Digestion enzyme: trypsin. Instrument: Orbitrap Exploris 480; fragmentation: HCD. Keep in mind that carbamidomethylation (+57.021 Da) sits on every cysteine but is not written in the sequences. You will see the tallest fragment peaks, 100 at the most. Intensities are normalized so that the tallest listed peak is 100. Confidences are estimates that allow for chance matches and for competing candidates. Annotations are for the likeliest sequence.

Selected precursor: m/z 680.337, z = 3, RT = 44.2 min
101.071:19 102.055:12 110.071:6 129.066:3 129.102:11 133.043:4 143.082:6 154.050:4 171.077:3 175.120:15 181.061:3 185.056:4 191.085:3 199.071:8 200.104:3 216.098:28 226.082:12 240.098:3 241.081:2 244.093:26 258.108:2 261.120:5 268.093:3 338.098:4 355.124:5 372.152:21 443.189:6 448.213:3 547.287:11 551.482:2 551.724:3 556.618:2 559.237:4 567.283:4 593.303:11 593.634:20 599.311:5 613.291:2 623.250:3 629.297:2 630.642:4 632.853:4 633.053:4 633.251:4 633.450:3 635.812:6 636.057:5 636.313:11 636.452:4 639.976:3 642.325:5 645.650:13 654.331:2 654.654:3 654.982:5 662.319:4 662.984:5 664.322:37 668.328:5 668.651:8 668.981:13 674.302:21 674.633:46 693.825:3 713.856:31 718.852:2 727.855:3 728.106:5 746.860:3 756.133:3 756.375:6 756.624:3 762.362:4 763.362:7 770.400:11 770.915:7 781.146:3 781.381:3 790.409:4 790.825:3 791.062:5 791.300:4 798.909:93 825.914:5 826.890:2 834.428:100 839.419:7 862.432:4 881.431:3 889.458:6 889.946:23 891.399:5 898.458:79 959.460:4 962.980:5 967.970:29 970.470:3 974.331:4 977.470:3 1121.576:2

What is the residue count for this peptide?
A total of 19 residues.

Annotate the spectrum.
y(1) +R 175.120; y(4) +TGD 448.213; y(5) +V 547.287; y(6) +D 662.319; y(7) +T 763.362; y(8) +V 862.432; y(10)(2+) +RD 567.283; y(11)(2+) +H 635.812; y(12)(2+) +G 664.322; y(13)(2+) +V 713.856; y(14)(2+) +L 770.400; y(15)(2+) +G 798.909; y(16)(2+) +A 834.428; y(16)(3+) 556.618; y(17)(2+) +Q 898.458; y(17)(3+) 599.311; y(18)(2+) +E 962.980; y(18)(3+) 642.325; b(2) +NE 244.093; b(3) +Q 372.152; b(4) +A 443.189; b(6) +GL 613.291; b(14)(2+) 746.860; y(16)-NH3(2+) 825.914; y(17)-H2O(2+) 889.458; y(17)-NH3(2+) 889.946; b(2)-H2O 226.082; b(3)-NH3 355.124; a(2) 216.098; int AG 129.066; int QA 200.104; int EQ-H2O 240.098; int EQ 258.108; Q immonium 101.071; E immonium 102.055; H immonium 110.071

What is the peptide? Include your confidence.
* NEQAGLVGHRDVTDVTGDR, probability 0.99